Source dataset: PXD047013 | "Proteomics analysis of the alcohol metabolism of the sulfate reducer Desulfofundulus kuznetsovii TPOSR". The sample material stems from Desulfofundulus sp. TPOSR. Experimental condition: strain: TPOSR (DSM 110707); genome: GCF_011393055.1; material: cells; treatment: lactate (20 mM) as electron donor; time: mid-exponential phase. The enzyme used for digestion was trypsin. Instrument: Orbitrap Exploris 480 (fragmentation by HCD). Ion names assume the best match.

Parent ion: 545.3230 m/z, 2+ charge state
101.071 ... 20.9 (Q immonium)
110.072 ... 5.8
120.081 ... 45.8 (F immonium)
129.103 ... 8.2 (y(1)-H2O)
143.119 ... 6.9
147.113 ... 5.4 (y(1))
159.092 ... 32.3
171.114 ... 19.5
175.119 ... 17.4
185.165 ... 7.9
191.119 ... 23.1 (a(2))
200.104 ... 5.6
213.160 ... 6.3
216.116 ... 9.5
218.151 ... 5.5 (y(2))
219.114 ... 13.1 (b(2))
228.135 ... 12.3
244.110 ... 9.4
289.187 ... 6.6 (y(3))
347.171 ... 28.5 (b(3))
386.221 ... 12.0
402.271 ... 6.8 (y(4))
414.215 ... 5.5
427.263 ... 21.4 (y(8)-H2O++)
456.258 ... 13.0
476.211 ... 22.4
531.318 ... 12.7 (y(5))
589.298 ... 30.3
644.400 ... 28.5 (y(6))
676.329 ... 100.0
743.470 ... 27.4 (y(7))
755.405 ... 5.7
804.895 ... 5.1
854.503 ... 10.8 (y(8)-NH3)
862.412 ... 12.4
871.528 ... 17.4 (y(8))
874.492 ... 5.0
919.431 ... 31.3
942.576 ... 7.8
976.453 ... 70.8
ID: FAQVIELAAK
Conf.: 0.99
Modified residues: none
Calculated monoisotopic mass: 1088.6230 Da
Intensity explained: 38%
Bonds covered: 8 of 9
Cleavage: one end was not made by the enzyme
Residues the ladder does not order: F1-A2